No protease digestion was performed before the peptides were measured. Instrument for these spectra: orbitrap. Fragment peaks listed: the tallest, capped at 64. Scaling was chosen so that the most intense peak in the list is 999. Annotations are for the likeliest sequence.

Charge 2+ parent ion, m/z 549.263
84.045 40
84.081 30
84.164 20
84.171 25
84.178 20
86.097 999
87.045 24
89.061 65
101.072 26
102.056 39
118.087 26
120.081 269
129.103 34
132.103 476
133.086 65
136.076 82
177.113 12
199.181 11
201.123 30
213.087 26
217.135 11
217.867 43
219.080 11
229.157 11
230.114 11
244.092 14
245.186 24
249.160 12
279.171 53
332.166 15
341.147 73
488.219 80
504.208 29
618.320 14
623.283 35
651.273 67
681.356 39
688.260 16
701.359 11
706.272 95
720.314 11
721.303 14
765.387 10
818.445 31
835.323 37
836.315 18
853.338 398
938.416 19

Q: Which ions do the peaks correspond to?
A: {"132.103": "y1", "245.186": "y2", "488.219": "b4", "651.273": "b5", "853.338": "b7", "835.323": "b7-H2O", "836.315": "b7-NH3", "217.135": "a2", "332.166": "a3", "623.283": "a5", "213.087": "int. PD", "244.092": "int. DQ", "341.147": "int. PDQ", "504.208": "int. PDQY", "706.272": "int. PDQYSD", "84.045": "imm. Q-NH3", "86.097": "imm. L/I", "101.072": "imm. Q", "120.081": "imm. F", "136.076": "imm. Y"}

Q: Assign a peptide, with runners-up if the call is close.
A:
1) FPDQYSDIL (confidence 95%)

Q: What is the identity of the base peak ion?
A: At m/z 86.097: imm. L/I, corresponding to the immonium ion of leucine or isoleucine.

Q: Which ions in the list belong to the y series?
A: y1 and y2.

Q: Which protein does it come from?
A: Ectopic P granules protein 5 homolog (EPG5, Q9HCE0), residues 1826 to 1834.

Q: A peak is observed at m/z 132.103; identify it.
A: It is y1 at m/z 132.103: the last residue (L), charge 1+.